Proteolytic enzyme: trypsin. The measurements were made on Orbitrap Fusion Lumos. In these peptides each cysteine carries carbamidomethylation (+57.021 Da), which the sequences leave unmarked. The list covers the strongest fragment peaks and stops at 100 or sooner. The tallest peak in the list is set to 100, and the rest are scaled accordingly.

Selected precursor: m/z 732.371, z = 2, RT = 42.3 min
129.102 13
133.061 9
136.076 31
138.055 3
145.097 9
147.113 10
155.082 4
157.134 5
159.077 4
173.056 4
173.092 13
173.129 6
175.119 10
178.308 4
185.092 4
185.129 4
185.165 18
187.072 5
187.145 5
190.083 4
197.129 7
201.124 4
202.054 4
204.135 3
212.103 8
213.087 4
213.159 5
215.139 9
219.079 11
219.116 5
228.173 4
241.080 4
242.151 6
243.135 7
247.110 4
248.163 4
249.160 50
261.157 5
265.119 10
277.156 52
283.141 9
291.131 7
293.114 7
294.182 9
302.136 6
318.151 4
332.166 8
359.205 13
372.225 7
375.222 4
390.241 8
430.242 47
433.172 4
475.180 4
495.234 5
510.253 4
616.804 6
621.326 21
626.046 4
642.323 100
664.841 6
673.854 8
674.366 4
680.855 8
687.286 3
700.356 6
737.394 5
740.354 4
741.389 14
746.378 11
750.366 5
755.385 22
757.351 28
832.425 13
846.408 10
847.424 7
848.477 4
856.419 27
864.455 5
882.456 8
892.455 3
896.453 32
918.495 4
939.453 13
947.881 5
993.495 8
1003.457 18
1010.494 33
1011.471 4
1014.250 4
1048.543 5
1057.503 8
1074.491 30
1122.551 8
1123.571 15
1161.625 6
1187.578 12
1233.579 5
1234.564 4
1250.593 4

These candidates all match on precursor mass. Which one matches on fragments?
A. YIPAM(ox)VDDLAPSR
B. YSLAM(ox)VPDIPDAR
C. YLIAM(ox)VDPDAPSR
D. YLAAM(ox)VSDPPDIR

C, sequence YLIAM(ox)VDPDAPSR. The matched b and y ions number 6 for A, 2 for B, 11 for C and 3 for D.

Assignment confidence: probable
Annotated peaks:
ion	m/z
Imm-Y	136.08
internal IA-CO	157.13
internal DA-CO	159.08
y1	175.12
internal PS	185.09
internal IA	185.13
internal DA	187.07
internal DP	213.09
internal AM(ox)	219.08
a2	249.16
b2	277.16
internal AM(ox)V	318.15
internal IAM(ox)	332.17
y3	359.21
b3-H2O	372.23
b3	390.24
y4	430.24
y6	642.32
y7	757.35
y8	856.42
y9-CH4SO	939.45
y9	1003.46
y10-CH4SO	1010.49
y10	1074.49
y11-CH4SO	1123.57
y11	1187.58